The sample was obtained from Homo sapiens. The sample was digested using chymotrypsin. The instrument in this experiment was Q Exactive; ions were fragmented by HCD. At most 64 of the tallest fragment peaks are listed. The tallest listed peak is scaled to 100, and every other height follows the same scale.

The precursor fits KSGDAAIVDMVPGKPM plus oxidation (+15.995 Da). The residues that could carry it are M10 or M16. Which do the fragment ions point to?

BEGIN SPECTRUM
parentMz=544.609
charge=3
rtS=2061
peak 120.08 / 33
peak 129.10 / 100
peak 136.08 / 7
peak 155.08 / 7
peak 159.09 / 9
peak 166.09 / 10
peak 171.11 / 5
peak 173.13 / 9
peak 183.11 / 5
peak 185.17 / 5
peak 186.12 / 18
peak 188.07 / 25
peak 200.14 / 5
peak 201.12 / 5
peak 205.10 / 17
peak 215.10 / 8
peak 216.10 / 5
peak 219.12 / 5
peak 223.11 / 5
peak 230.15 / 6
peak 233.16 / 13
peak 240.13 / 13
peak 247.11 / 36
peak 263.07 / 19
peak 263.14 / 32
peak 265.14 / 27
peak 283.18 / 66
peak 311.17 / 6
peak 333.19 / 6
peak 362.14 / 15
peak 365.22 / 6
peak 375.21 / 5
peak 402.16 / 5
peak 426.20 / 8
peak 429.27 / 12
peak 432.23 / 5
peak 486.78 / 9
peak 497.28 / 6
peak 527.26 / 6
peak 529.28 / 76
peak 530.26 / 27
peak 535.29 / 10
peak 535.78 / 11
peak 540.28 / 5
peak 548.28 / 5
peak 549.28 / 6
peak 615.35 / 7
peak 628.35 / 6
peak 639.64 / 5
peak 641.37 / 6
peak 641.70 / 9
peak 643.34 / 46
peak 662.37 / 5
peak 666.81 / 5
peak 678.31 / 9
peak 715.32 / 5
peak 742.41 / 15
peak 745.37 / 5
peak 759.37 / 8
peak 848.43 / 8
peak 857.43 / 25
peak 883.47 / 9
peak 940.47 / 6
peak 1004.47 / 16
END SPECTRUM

The location is M10: KSGDAAIVDM(ox)VPGKPM. The observation of y2 at 247.11, y5++ at 265.14 and y5 at 529.28 is consistent with M10 and inconsistent with M16.

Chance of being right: 99%
Explained peaks: 247.11 -> y2, 265.14 -> y5++, 283.18 -> int PGK, 362.14 -> int VDM(ox), 375.21 -> y3, 432.23 -> y4, 529.28 -> y5, 628.35 -> y6, 643.34 -> b7, 742.41 -> b8, 857.43 -> b9, 940.47 -> b10-CH4SO, 1004.47 -> b10